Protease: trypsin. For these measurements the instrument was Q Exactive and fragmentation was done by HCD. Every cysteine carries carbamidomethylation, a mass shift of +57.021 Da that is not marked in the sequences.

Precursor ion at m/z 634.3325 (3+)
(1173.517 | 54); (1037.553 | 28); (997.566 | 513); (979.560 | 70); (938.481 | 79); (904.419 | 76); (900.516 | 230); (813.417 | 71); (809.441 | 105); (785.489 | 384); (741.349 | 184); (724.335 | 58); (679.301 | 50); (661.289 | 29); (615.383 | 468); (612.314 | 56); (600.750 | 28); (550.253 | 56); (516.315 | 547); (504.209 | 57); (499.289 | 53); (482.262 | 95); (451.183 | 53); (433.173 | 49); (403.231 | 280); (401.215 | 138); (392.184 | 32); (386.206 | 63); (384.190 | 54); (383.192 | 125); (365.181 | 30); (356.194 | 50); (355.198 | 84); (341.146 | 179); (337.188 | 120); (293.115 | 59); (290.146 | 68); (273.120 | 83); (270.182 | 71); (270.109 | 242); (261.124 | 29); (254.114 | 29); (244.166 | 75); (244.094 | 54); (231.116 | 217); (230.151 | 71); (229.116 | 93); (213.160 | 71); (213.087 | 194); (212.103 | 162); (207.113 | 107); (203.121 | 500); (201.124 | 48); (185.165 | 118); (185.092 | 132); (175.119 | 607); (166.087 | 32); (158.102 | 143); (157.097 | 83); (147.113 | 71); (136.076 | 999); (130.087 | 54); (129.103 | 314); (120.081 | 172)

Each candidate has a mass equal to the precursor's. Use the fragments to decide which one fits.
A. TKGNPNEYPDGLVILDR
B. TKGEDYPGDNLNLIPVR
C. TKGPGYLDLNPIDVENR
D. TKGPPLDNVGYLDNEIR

A
Ion types: b and y; matched: 15 for A, 2 for B, 2 for C and 3 for D.

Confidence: high
What each peak is:
- immonium Y, 136.076
- y1, 175.119
- internal PD-CO, 185.092
- internal LV-CO, 185.165
- internal NP, 212.103
- internal PD, 213.087
- internal LV, 213.160
- b2, 230.151
- internal NE, 244.094
- internal YP, 261.124
- internal PDG, 270.109
- internal GLV, 270.182
- y2-NH3, 273.120
- y2, 290.146
- internal EY, 293.115
- internal PNE, 341.146
- internal PDGL, 383.192
- b4-NH3, 384.190
- y3-NH3, 386.206
- b4, 401.215
- y3, 403.231
- internal YPDG, 433.173
- internal PDGLV, 482.262
- y9²⁺, 499.289
- internal PNEY, 504.209
- y4, 516.315
- b6, 612.314
- y5, 615.383
- b7, 741.349
- y7, 785.489
- y8, 900.516
- b8, 904.419
- y9-H2O, 979.560
- y9, 997.566
- b11, 1173.517